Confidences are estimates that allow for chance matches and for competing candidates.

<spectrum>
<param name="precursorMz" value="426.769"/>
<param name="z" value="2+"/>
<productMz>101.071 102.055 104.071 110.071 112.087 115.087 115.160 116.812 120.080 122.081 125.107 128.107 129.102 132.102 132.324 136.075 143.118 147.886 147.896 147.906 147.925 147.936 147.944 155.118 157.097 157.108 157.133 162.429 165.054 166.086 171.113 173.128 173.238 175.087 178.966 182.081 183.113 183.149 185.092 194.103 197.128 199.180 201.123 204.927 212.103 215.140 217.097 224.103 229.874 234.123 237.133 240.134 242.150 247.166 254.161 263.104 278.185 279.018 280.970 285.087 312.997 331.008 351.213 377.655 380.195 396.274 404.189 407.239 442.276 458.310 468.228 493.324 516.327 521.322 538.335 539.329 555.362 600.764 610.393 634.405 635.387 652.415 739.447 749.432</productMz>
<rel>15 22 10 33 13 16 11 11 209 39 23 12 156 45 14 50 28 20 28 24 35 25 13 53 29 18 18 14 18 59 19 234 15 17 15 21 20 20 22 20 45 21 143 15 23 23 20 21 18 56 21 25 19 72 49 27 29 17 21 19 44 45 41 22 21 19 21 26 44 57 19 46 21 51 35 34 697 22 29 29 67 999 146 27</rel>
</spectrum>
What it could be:
* LSPPRGIL 90%
* TVPPGIRL 5%
Modifications: none
Formula: C39H69N11O10
Calculated monoisotopic mass: 851.5229 Da
Share of listed intensity explained: 58%
Bonds covered: 5 of 7
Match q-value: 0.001
Source protein: Mitochondrial sorting homolog (mspn-1, P54815)
Taxon: Caenorhabditis elegans
Order not fixed by the main ion series: R5-I7
Interpreted peaks (best match):
652.415 y6
555.362 y5
173.128 a2
739.447 y7
201.123 b2
635.387 y6-NH3
458.310 y4
521.322 internal-PPRGI
254.161 internal-PR
132.102 y1
351.213 internal-PPR
538.335 y5-NH3
157.097 internal-SP-CO
278.185 y5^2
143.118 internal-GI-CO
185.092 internal-SP
183.113 b2-H2O
171.113 internal-GI
112.087 immonium R-NH3

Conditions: The analysed material came from Caenorhabditis elegans. Proteolytic enzyme: chymotrypsin.